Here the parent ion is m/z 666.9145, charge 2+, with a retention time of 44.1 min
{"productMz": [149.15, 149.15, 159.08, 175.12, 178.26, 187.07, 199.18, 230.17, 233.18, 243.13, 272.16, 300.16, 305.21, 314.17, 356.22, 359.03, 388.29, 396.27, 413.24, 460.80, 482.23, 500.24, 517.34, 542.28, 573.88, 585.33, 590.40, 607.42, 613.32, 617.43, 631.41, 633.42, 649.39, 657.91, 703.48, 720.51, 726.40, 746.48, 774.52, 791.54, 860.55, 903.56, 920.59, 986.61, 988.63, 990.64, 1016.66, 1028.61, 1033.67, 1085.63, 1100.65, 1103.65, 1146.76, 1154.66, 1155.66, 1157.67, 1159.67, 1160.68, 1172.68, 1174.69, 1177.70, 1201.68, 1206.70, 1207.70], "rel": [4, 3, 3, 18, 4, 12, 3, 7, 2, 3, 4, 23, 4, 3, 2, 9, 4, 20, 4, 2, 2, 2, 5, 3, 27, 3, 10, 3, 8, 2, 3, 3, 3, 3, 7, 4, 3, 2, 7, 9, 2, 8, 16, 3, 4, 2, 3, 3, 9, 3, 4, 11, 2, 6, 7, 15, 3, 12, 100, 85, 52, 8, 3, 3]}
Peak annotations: 175.12 (y1); 607.42 (y2); 720.51 (y3); 791.54 (y4); 396.27 (y4 2+); 920.59 (y5); 460.80 (y5 2+); 1033.67 (y6); 517.34 (y6 2+); 1146.76 (y7); 573.88 (y7 2+); 187.07 (b2); 300.16 (b3); 413.24 (b4); 542.28 (b5); 613.32 (b6); 726.40 (b7); 590.40 (y2-NH3); 703.48 (y3-NH3); 774.52 (y4-NH3); 903.56 (y5-NH3); 159.08 (a2); 272.16 (a3); 585.33 (a6); 657.91 (precursor-H2O 2+); 314.17 (internal LEA); 356.22 (internal ELL); 617.43 (internal AIK(+304.21)); 746.48 (internal EAIK(+304.21)); 305.21 (cleaved tag)
Candidate: GELLEAIK(+304.21)R
ID confidence: 0.99
Modified residues: a TMTpro tag on K8
Chemical formula: C53[13C]7H106N14[15N]2O17
Theoretical neutral mass: 1331.8097 Da
Mass error: +3.5 ppm
Bond coverage: 7 of 8
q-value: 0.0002
Taxon: Mus musculus
Neutral mass: 1331.814 Da
Residues the ladder does not order: G1-E2

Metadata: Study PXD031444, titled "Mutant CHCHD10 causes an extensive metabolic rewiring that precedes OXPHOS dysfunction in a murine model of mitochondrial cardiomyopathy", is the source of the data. Species sampled: Mus musculus. The sample: material: heart. Protease used: trypsin. Instrument = Orbitrap Fusion Lumos; fragmentation = HCD.